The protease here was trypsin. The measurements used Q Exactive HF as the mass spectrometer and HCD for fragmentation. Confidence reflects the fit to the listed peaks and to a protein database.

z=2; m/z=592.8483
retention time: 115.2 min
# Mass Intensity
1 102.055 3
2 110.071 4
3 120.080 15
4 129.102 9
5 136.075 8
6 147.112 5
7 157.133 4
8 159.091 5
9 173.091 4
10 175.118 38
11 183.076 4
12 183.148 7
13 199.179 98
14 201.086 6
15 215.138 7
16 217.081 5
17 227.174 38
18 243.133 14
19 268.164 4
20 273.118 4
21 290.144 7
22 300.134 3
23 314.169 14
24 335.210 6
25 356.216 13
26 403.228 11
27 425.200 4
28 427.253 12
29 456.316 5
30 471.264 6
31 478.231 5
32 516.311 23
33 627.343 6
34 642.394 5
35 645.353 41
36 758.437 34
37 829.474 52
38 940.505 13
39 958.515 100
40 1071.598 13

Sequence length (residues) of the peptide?
The peptide has 10 residues.

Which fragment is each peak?
102.055 immonium E | 173.091 internal EA-28 | 175.118 y1 | 183.076 internal EA-18 | 199.179 a2 | 201.086 internal EA | 215.138 internal LE-28 | 227.174 b2 | 243.133 internal LE | 273.118 y2-17 | 290.144 y2 | 314.169 internal LEA | 356.216 b3 | 403.228 y3 | 427.253 b4 | 516.311 y4 | 627.343 y5-18 | 645.353 y5 | 758.437 y6 | 829.474 y7 | 940.505 y8-18 | 958.515 y8 | 1071.598 y9

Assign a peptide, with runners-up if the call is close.
LLEAIELIDR (0.99)

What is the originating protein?
Uncharacterized protein (At2g37400, A0A5S9X4W7, Arabidopsis thaliana), residues 146 to 155; the same sequence is also encoded elsewhere (other genes: 4).